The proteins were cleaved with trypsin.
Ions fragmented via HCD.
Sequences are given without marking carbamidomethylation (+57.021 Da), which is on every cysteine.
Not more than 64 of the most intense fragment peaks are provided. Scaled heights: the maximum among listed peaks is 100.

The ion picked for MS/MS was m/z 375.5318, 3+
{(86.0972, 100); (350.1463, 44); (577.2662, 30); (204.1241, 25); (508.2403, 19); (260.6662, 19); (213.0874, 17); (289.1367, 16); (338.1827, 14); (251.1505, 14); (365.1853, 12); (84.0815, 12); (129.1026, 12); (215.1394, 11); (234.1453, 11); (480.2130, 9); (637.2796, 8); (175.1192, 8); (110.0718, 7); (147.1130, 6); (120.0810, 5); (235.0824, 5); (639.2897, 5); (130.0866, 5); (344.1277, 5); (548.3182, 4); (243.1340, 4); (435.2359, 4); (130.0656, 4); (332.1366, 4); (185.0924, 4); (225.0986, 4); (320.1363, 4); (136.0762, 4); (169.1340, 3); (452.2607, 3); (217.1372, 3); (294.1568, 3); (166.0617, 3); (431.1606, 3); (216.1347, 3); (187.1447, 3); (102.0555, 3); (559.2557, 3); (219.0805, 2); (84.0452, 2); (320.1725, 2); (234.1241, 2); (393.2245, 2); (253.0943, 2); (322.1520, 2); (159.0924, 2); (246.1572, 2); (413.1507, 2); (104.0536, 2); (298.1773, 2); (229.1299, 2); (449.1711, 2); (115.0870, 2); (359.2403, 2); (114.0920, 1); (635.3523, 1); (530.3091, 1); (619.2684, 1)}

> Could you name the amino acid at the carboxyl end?
That is lysine (K).

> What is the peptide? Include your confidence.
IHSPIPDMSK (confident)

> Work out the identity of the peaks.
L/I immonium (86.0972), y5 (577.2662), internal PD (213.0874), y5²⁺ (289.1367), b3 (338.1827), b2 (251.1505), y3 (365.1853), K-NH3 immonium (84.0815), y1-H2O (129.1026), y2 (234.1453), y4 (480.2130), H immonium (110.0718), y1 (147.1130), y1-NH3 (130.0866), internal PDM (344.1277), b5 (548.3182), b4 (435.2359), internal SP (185.0924), internal HS (225.0986), internal PDMS (431.1606), y2-H2O (216.1347), y5-H2O (559.2557), internal MS (219.0805), b3-H2O (320.1725), internal HSP (322.1520), M immonium (104.0536), internal SPI (298.1773), b5-H2O (530.3091)